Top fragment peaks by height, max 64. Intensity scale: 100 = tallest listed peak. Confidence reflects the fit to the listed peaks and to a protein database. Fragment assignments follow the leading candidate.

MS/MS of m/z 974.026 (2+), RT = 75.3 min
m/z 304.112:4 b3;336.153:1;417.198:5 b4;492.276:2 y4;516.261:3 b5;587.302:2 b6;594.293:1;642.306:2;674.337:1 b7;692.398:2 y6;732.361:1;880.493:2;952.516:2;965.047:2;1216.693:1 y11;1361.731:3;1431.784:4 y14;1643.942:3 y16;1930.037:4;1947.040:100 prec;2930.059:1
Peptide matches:
1) STDLVASGPGKLELSFTPK (prob. 0.90)
Mods: none; Calculated mass: 1946.0361 Da; Intensity explained: 87%; Cleavages seen: 8 of 18; Taxon: Schizosaccharomyces pombe; Observed mass: 1946.037 Da; Residues whose order the peaks leave open: S1-D3, P9-E13, L14-S15, F16-K19

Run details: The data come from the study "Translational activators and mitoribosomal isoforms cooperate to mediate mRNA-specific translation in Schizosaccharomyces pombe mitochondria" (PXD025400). Origin (species): Schizosaccharomyces pombe 927. The sample: material: mitochondria; extract: anti-cMyc immunoprecipitate. Proteins were proteolysed with trypsin. Mass spectrometer: timsTOF Pro.